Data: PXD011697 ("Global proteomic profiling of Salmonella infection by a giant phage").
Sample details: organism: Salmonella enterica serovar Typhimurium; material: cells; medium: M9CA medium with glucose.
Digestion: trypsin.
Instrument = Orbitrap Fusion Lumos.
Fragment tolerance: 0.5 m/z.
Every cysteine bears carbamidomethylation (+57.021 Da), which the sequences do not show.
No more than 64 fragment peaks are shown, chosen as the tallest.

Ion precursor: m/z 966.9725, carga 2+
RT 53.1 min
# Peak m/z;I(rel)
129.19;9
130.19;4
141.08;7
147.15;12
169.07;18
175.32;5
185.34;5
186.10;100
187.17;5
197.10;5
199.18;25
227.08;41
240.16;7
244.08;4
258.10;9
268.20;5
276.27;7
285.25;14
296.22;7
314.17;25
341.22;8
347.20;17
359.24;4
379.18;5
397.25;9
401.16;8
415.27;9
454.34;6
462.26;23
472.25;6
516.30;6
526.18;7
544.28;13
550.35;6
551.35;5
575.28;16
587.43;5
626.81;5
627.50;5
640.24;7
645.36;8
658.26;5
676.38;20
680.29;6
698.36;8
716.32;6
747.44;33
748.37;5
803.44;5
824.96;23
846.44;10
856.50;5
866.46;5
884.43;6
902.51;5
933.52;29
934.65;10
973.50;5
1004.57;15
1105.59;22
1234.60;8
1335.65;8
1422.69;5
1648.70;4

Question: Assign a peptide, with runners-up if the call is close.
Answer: ANVPESTETASVATIDAEK - 99%

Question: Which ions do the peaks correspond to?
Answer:
147.15 → y1
276.27 → y2
347.20 → y3
462.26 → y4
575.28 → y5
676.38 → y6
747.44 → y7
846.44 → y8
933.52 → y9
1004.57 → y10
1105.59 → y11
1234.60 → y12
1335.65 → y13
1422.69 → y14
1648.70 → y16
824.96 → y16(2+)
186.10 → b2
285.25 → b3
129.19 → y1-18
258.10 → y2-18
544.28 → y11-18(2+)
169.07 → b2-17
268.20 → b3-17
748.37 → y7 iso1
934.65 → y9 iso1

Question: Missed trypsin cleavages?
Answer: None present.

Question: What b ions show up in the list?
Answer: b2 and b3.

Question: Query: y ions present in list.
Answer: y1, y2, y3, y4, y5, y6, y7, y8, y9, y10, y11, y12, y13, y14 and y16.

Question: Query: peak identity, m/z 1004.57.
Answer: m/z 1004.57: y10, the last 10 residues (ASVATIDAEK), charge 1+.